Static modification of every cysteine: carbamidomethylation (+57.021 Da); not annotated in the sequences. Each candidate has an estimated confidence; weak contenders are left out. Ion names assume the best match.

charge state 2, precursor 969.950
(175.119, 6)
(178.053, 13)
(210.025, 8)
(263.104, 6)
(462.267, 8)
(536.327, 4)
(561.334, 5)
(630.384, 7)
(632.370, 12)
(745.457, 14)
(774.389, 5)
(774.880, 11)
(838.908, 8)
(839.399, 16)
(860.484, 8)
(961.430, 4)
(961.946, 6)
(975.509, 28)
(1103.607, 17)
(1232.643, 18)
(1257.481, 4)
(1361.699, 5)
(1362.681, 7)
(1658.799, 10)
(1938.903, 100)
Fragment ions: 1938.903 (prec) | 975.509 (y9) | 1232.643 (y11) | 1103.607 (y10) | 745.457 (y7) | 632.370 (y6) | 1658.799 (y15-H2O) | 462.267 (y4) | 860.484 (y8) | 838.908 (y15 2+) | 263.104 (b2) | 175.119 (y1) | 1361.699 (y12) | 774.389 (y14 2+) | 561.334 (y5) | 961.430 (prec-NH3 2+)
Ranked matches:
- FDEGEEEKDDLAVSSIR - very high
Modifications: none
Elemental formula: C81H127N21O34
Explained intensity: 77%
Bond coverage: 12 of 16
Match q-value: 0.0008
Organism: Mus musculus
Precursor neutral mass: 1937.885 Da

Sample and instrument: The biological material was derived from Mus musculus. Sample conditions: strain: EGFP-SSC cell line; material: spermatogonial stem cell lysate; time: 48 h differentiation co-culture; extract: biotin-streptavidin peptide pull-down, on-bead digest. Digestion protease: trypsin. The instrument in this experiment was Orbitrap Fusion Lumos. Fragment m/z values are singly charged equivalents where a charge could be assigned, and as recorded otherwise.